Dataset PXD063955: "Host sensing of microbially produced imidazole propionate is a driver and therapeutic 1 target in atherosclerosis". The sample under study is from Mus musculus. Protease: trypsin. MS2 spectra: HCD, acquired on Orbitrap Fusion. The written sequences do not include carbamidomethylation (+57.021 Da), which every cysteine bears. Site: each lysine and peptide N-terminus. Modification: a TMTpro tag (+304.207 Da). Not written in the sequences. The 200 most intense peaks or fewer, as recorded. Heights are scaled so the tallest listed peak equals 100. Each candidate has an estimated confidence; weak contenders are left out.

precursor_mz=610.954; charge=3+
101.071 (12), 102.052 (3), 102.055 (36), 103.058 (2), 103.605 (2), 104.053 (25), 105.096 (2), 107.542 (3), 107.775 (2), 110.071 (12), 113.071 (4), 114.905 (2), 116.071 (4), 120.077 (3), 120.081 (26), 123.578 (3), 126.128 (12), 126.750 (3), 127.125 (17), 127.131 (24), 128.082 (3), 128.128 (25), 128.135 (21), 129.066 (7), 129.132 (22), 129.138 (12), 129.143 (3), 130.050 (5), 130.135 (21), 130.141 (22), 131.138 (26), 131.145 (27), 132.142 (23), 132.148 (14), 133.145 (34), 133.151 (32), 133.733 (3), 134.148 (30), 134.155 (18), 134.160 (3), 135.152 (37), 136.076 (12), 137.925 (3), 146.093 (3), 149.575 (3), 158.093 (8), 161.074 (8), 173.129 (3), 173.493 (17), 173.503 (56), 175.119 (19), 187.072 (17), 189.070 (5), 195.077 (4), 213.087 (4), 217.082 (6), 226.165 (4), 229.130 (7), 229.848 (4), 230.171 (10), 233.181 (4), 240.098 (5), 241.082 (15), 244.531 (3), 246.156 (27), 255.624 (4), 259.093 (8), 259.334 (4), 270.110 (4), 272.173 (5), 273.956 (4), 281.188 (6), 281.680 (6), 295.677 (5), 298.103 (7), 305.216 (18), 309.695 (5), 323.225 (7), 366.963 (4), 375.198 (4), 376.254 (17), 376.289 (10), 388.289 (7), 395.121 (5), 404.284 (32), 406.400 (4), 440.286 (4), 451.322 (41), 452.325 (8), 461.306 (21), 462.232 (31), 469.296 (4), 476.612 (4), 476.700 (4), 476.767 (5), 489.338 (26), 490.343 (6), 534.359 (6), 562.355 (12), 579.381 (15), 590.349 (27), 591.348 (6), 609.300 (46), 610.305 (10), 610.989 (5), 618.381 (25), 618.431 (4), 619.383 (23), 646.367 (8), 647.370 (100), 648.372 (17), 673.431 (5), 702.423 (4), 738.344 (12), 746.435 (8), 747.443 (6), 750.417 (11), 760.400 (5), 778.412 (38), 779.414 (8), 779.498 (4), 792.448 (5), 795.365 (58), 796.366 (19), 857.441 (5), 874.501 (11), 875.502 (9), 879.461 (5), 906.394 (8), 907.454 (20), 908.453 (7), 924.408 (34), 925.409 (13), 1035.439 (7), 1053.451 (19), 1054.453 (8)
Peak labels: 175.119 -> y1, 246.156 -> y2, 375.198 -> y3, 462.232 -> y4, 609.300 -> y5, 738.344 -> y6, 795.365 -> y7, 924.408 -> y8, 1053.451 -> y9, 404.284 -> b1, 461.306 -> b2, 590.349 -> b3, 647.370 -> b4, 778.412 -> b5, 907.454 -> b6, 158.093 -> y1-NH3, 229.130 -> y2-NH3, 906.394 -> y8-H2O, 1035.439 -> y9-H2O, 760.400 -> b5-H2O, 376.289 -> a1, 562.355 -> a3, 750.417 -> a5, 879.461 -> a6, 161.074 -> internal-GM-CO, 187.072 -> internal-GE, 189.070 -> internal-GM, 217.082 -> internal-SE, 241.082 -> internal-EE-H2O, 259.093 -> internal-EE, 102.055 -> immonium E, 104.053 -> immonium M, 120.081 -> immonium F, 305.216 -> whole tag, 126.128 -> reporter ion, 127.125 -> reporter ion, 127.131 -> reporter ion, 128.128 -> reporter ion, 128.135 -> reporter ion, 129.132 -> reporter ion, 129.138 -> reporter ion, 129.143 -> reporter ion, 130.135 -> reporter ion, 130.141 -> reporter ion, 131.138 -> reporter ion, 131.145 -> reporter ion, 132.142 -> reporter ion, 132.148 -> reporter ion, 133.145 -> reporter ion, 133.151 -> reporter ion, 134.148 -> reporter ion, 134.155 -> reporter ion, 134.160 -> reporter ion, 135.152 -> reporter ion, 103.058 -> immonium E 13C, 591.348 -> b3 13C, 610.305 -> y5 13C, 648.372 -> b4 13C, 779.414 -> b5 13C, 796.366 -> y7 13C, 908.453 -> b6 13C, 925.409 -> y8 13C, 1054.453 -> y9 13C
Suggested sequence: VGEGMEEGEFSEAR
ID confidence: confident, 99%
Modified residues: only the fixed ones | Calculated monoisotopic mass: 1829.8426 Da | Explained intensity: 69% | Bonds covered: 13 of 13 | Precursor neutral mass: 1829.840 Da | Residues whose order the peaks leave open: none